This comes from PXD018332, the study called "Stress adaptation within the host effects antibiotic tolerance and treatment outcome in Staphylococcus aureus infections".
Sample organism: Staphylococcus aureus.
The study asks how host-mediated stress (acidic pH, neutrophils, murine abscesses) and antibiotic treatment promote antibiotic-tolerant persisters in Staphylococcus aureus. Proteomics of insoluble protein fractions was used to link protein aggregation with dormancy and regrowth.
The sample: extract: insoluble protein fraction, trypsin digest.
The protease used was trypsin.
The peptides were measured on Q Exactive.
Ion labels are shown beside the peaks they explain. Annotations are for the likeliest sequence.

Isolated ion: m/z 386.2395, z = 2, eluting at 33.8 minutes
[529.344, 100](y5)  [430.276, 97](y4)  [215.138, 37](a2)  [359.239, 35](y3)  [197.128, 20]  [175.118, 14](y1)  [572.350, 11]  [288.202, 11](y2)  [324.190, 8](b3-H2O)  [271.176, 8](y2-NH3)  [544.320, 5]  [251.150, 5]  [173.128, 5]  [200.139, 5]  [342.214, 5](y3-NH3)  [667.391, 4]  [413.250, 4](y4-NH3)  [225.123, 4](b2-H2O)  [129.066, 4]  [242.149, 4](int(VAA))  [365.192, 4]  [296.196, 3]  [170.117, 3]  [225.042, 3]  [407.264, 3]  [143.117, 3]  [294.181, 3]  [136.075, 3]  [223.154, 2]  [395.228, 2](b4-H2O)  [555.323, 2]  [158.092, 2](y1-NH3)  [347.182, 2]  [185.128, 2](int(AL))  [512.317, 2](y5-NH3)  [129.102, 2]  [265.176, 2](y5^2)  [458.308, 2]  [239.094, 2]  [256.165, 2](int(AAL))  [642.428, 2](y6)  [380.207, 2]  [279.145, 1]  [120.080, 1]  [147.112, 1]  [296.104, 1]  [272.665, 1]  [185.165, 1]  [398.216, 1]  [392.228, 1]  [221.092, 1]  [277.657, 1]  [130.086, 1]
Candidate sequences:
1. EIVAALR (prob. 0.99)
Monoisotopic mass: 770.4650 Da | Precursor error: -0.8 ppm | Matched intensity: 75% | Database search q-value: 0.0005 | Measured neutral mass: 770.464 Da | Stretches of unproven order: none